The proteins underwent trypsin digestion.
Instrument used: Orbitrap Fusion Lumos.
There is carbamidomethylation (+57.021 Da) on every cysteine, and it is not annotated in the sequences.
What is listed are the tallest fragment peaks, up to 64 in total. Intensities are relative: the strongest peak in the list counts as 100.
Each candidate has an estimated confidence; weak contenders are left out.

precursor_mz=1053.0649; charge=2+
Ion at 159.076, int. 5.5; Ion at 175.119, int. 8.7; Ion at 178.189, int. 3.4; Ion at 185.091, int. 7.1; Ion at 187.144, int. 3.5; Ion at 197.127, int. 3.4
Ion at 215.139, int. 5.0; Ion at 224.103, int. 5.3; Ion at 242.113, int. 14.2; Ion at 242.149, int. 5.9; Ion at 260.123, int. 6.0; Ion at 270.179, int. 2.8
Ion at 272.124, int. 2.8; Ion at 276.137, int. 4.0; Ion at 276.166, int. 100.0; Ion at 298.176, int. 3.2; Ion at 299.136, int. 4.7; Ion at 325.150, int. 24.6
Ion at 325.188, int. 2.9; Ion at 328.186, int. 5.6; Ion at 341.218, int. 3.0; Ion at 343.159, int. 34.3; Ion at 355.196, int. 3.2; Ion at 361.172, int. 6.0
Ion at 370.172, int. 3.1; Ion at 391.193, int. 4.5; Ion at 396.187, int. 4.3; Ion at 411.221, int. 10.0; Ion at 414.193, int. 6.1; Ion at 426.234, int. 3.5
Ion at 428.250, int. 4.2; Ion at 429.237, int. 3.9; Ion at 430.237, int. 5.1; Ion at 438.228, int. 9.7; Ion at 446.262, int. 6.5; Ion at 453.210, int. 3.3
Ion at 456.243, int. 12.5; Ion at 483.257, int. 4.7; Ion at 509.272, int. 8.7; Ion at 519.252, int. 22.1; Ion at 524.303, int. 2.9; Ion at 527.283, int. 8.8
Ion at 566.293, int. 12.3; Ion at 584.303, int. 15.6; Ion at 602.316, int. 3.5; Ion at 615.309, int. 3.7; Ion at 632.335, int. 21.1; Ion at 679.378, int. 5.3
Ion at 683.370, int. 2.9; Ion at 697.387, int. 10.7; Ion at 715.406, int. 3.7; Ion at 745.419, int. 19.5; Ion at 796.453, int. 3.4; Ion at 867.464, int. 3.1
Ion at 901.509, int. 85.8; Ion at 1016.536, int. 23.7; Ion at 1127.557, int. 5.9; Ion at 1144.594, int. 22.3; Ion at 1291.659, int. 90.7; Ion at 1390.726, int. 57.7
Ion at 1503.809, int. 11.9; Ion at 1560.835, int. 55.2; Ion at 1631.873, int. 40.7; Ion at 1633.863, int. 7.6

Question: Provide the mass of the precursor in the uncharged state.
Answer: Applying (m/z − 1.00728) × 2 yields 2104.115 Da.

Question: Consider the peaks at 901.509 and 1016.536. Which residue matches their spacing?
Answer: The spacing comes out at 115.027. That corresponds to aspartate (D), residue mass 115.027.

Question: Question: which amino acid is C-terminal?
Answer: The residue is arginine (R).

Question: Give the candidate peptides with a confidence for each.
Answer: TGTTIAGLVFQDGVILGADTR
Chance of being right: 0.99

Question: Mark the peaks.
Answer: {"b2": 159.076, "y1": 175.119, "int TI-CO": 187.144, "int TI-H2O": 197.127, "int TI": 215.139, "b3-H2O": 242.113, "int IAG": 242.149, "b3": 260.123, "int GLV": 270.179, "int DGV": 272.124, "y2": 276.166, "int AGLV": 341.218, "b4-H2O": 343.159, "b4": 361.172, "y3": 391.193, "b5-H2O": 456.243, "y5": 519.252, "b6-H2O": 527.283, "b7-H2O": 584.303, "b7": 602.316, "y6-NH3": 615.309, "y6": 632.335, "b8-H2O": 697.387, "y7": 745.419, "b9-H2O": 796.453, "y9": 901.509, "y10": 1016.536, "y11-NH3": 1127.557, "y11": 1144.594, "y12": 1291.659, "y13": 1390.726, "y14": 1503.809, "y15": 1560.835, "y16": 1631.873}

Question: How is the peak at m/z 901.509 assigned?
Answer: For m/z 901.509, the assignment is y9: the last 9 residues (GVILGADTR), charge 1+.

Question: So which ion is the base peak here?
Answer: mz=276.166; ion=y2; description=the last 2 residues (TR), charge 1+

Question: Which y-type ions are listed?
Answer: y1, y2, y3, y5, y6, y7, y9, y10, y11, y12, y13, y14, y15 and y16.

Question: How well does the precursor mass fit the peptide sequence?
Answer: The computed m/z is 1053.0655; the error is therefore -0.6 ppm.